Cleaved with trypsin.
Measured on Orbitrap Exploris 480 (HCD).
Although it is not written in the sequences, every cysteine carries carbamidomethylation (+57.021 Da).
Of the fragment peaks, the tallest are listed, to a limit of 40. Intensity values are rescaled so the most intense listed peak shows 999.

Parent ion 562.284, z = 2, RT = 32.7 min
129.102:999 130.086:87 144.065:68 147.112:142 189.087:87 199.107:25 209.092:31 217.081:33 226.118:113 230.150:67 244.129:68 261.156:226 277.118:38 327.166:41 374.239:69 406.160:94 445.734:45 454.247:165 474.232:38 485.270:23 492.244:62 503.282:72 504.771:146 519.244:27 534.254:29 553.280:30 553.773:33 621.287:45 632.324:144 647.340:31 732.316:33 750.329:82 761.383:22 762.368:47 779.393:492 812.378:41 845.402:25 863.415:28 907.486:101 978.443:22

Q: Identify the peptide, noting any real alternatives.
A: DTKFEEINK (99%)

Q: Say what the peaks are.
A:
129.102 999 y1-H2O
130.086 87 y1-NH3
144.065 68 unknown
147.112 142 y1
189.087 87 a2
199.107 25 unknown
209.092 31 unknown
217.081 33 b2
226.118 113 unknown
230.150 67 internal-TK
244.129 68 y2-NH3
261.156 226 y2
277.118 38 internal-FE
327.166 41 b3-H2O
374.239 69 y3
406.160 94 internal-FEE
445.734 45 y7-NH3++
454.247 165 y7++
474.232 38 b4-H2O
485.270 23 y4-H2O
492.244 62 b4
503.282 72 y4
504.771 146 y8++
519.244 27 internal-FEEI
534.254 29 internal-KFEE
553.280 30 p-H2O++
553.773 33 p-NH3++
621.287 45 b5
632.324 144 y5
647.340 31 unknown
732.316 33 b6-H2O
750.329 82 b6
761.383 22 y6-H2O
762.368 47 y6-NH3
779.393 492 y6
812.378 41 unknown
845.402 25 b7-H2O
863.415 28 b7
907.486 101 y7
978.443 22 unknown

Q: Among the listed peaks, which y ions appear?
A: y1, y2, y3, y4, y5, y6, y7 and y8.

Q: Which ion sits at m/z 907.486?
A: Ion: y7. m/z: 907.486. Corresponds to the last 7 residues (KFEEINK), charge 1+.